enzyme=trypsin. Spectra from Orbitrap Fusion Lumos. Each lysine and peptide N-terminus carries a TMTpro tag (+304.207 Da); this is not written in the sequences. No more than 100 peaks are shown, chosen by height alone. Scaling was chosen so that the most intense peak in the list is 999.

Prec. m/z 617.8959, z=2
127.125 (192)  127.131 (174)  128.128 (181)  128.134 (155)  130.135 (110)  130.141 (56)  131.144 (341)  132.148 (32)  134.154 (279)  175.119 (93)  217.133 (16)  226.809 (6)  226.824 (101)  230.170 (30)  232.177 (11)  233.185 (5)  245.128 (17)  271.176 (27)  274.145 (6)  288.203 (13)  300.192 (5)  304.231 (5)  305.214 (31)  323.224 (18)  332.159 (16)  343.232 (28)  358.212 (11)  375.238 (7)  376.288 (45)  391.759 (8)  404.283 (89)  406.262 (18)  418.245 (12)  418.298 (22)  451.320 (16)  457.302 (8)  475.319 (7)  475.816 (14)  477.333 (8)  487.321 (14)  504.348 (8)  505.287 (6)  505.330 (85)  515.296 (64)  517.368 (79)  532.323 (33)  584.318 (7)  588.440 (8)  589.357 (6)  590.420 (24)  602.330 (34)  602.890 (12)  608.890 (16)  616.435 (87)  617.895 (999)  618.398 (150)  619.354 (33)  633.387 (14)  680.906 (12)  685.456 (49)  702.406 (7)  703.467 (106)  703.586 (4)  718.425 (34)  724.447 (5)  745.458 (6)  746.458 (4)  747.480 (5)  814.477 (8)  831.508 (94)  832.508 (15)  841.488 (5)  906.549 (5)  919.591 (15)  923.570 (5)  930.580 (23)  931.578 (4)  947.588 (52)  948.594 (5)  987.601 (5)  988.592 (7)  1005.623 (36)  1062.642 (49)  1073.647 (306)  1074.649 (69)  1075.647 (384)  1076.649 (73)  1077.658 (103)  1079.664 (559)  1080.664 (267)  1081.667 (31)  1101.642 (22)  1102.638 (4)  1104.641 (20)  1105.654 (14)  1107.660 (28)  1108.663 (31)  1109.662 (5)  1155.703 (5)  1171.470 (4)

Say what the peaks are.
reporter at 127.125, reporter at 127.131, reporter at 128.128, reporter at 128.134, reporter at 130.135, reporter at 130.141, reporter at 131.144, reporter at 132.148, reporter at 134.154, y1 at 175.119, y2-NH3 at 271.176, y2 at 288.203, int LVS at 300.192, tag ion at 305.214, int SPF at 332.159, int PFL at 358.212, a1 at 376.288, b1 at 404.283, y3-NH3 at 418.245, y4-NH3 at 515.296, b2 at 517.368, y4 at 532.323, a3 at 588.440, y5-NH3 at 602.330, p-H2O²⁺ at 608.890, p²⁺ at 617.895, p²⁺ M+1 at 618.398, b4-H2O at 685.456, b4 at 703.467, y6 at 718.425, y7-NH3 at 814.477, y7 at 831.508, y7 M+1 at 832.508, a6 at 919.591, b6 at 947.588, b6 M+1 at 948.594

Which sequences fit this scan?
VLVSPFLR, probability 98%

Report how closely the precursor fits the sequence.
Using the theoretical m/z of 617.8958, one obtains an error of +0.2 ppm.

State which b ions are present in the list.
b1, b2, b4 and b6.

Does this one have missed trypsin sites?
It has none.

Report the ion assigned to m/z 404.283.
What appears at m/z 404.283 is b1, namely the first residue (V), charge 1+.